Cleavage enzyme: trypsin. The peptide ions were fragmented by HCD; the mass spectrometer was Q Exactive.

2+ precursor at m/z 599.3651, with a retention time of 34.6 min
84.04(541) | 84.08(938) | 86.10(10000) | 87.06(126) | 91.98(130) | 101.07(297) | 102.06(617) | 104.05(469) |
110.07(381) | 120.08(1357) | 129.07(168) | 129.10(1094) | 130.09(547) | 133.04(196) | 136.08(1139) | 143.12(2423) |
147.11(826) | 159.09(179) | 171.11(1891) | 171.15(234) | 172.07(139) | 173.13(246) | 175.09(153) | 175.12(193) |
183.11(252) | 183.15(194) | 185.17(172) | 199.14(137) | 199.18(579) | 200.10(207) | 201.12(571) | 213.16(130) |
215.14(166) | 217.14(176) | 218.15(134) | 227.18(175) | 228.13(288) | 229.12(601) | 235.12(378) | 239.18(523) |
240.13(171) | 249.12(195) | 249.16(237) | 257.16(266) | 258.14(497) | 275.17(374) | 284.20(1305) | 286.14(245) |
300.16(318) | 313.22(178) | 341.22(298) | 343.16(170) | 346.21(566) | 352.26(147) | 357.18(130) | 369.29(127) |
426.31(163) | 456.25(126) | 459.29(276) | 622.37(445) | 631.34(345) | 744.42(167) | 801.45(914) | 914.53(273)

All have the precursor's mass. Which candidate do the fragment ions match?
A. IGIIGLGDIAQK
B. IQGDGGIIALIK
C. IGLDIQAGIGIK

Result: A, IGIIGLGDIAQK.

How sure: 99%
Ions assigned: 147.11 y1, 275.17 y2, 346.21 y3, 459.29 y4, 631.34 y6, 744.42 y7, 801.45 y8, 914.53 y9, 171.11 b2, 284.20 b3, 129.10 y1-18, 130.09 y1-17, 257.16 y2-18, 258.14 y2-17, 143.12 a2, 199.18 II-28 internal, 200.10 AQ internal, 201.12 DI-28 internal, 227.18 II internal, 228.13 GLG internal, 229.12 DI internal, 286.14 LGD internal, 300.16 DIA internal, 341.22 GIIG internal, 343.16 GLGD internal, 357.18 GDIA internal, 84.04 imm(Q-17), 84.08 imm(K-17), 86.10 imm(L/I), 101.07 imm(Q)